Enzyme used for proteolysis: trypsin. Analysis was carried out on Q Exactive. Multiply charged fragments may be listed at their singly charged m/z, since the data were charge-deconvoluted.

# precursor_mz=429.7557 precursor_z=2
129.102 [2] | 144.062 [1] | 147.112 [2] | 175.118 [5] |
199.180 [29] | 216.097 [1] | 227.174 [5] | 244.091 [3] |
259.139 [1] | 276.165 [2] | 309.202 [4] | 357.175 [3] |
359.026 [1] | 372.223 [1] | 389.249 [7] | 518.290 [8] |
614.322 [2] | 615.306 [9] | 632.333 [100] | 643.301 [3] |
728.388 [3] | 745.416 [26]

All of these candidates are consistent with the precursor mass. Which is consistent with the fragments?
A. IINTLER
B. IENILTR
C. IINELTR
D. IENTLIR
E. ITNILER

C - IINELTR. Totals of matched b and y ions: 5 for A, 5 for B, 7 for C, 3 for D and 2 for E.

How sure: firm, 99%
Interpreted peaks: y1 (175.118) | y2 (276.165) | y3 (389.249) | y4 (518.290) | y5 (632.333) | y6 (745.416) | b2 (227.174) | y2-17 (259.139) | y3-17 (372.223) | y5-18 (614.322) | y5-17 (615.306) | y6-17 (728.388) | a2 (199.180) | int. NE-28 (216.097) | int. NE (244.091) | int. INE (357.175)